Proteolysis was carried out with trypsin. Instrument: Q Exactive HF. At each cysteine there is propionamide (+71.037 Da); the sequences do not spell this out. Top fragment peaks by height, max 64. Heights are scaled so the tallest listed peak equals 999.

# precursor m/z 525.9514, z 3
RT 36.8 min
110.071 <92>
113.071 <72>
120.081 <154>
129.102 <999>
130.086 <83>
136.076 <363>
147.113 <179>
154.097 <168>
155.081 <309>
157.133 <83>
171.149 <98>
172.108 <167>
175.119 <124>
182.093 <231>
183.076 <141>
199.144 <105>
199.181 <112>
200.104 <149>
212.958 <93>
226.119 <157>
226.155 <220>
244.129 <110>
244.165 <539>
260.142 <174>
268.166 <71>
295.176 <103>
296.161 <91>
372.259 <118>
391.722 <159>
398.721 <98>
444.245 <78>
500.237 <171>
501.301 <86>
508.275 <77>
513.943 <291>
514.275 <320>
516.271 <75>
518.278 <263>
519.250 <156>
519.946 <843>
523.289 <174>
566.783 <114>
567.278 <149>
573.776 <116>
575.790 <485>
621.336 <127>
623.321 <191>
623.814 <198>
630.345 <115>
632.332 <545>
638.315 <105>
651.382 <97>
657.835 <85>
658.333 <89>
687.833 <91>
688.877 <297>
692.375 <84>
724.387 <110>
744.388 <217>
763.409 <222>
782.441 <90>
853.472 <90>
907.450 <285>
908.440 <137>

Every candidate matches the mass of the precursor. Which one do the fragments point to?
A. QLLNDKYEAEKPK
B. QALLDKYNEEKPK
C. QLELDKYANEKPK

B, which is QALLDKYNEEKPK.

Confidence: 99%
Fragment ions: 129.102: y1-18 | 130.086: y1-17 | 136.076: Imm-Y | 147.113: y1 | 172.108: a2 | 182.093: b2-18 | 183.076: b2-17 | 200.104: b2 | 226.155: y2-18 | 244.129: internal DK | 244.165: y2 | 295.176: b3-18 | 296.161: b3-17 | 372.259: y3 | 501.301: y4 | 518.278: y8(2+) | 519.946: precursor-18(3+) | 523.289: b5-18 | 566.783: y9-18(2+) | 567.278: y9-17(2+) | 575.790: y9(2+) | 623.321: y10-18(2+) | 623.814: y10-17(2+) | 630.345: y5 | 632.332: y10(2+) | 651.382: b6-18 | 657.835: b11-18(2+) | 658.333: b11-17(2+) | 688.877: y11(2+) | 724.387: y12(2+) | 744.388: y6 | 907.450: y7